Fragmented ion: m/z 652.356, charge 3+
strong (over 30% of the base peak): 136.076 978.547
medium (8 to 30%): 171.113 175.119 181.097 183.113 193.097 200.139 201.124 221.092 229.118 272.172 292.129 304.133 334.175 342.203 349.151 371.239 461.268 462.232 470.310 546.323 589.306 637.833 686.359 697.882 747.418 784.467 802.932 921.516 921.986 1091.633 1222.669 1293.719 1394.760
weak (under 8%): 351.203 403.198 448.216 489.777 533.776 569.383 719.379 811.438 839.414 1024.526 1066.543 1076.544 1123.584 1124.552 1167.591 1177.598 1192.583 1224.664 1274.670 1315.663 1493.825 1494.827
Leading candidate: IGYQVTAMIGHTNVVVPR [0.99]
Modified residues: none
Formula: C87H143N25O24S
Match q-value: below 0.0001
Taxon: Mus musculus
Neutral mass: 1954.046 Da
Stretches of unproven order: I1-G2, T12-N13
Ion assignments:
m/z 136.076: immonium Y
m/z 171.113: b2
m/z 175.119: y1
m/z 183.113: int VT-H2O
m/z 193.097: int GY-CO
m/z 201.124: int VT
m/z 221.092: int GY
m/z 272.172: y2
m/z 292.129: int YQ
m/z 304.133: int TAM
m/z 334.175: b3
m/z 349.151: int GYQ
m/z 371.239: y3
m/z 403.198: int VTAM
m/z 448.216: int GYQV
m/z 461.268: y8 2+
m/z 462.232: b4
m/z 470.310: y4
m/z 489.777: y9 2+
m/z 546.323: y10 2+
m/z 569.383: y5
m/z 697.882: y13 2+
m/z 747.418: y14 2+
m/z 784.467: y7
m/z 802.932: y15-NH3 2+
m/z 811.438: y15 2+
m/z 921.516: y8
m/z 978.547: y9
m/z 1091.633: y10
m/z 1222.669: y11
m/z 1293.719: y12
m/z 1394.760: y13
m/z 1493.825: y14
m/z 1494.827: y14 13C

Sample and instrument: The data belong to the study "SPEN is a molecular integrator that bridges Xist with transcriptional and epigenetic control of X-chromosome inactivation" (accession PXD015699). The material is from Mus musculus. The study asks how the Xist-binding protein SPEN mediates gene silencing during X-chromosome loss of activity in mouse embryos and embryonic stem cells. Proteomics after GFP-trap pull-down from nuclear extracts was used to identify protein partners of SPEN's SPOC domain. Conditions of this sample: material: nuclear extract; extract: GFP-trap immunoprecipitate. Digest: trypsin. Spectra were recorded on Q Exactive HF-X using HCD fragmentation.